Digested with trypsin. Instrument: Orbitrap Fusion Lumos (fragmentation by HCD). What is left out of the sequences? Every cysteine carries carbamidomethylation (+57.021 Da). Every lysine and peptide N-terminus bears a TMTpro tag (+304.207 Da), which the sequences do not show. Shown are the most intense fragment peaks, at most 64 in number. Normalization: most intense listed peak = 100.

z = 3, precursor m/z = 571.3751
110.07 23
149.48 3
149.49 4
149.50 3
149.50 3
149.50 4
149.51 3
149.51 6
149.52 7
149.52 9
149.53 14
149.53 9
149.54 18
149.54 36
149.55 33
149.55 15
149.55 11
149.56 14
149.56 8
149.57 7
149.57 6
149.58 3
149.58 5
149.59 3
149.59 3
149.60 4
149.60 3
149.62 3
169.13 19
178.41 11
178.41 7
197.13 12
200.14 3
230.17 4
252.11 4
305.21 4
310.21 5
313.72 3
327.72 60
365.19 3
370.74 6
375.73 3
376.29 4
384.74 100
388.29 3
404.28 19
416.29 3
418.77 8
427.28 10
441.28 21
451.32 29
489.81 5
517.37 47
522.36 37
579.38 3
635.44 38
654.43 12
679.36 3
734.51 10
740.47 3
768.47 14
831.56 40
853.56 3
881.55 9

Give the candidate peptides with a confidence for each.
VIHNLPVLAK
Est. probability: 0.99

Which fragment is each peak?
451.32 → y1
522.36 → y2
635.44 → y3
734.51 → y4
831.56 → y5
416.29 → y5++
404.28 → b1
517.37 → b2
654.43 → b3
327.72 → b3++
768.47 → b4
384.74 → b4++
881.55 → b5
441.28 → b5++
489.81 → b6++
375.73 → b4-H2O++
376.29 → a1
740.47 → a4
853.56 → a5
169.13 → int(PV-CO)
197.13 → int(PV)
252.11 → int(HN)
310.21 → int(LPV)
365.19 → int(IHN)
110.07 → Imm-H
305.21 → whole tag

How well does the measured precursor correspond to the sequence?
Compared with the calculated m/z (571.3741), the error amounts to +1.7 ppm.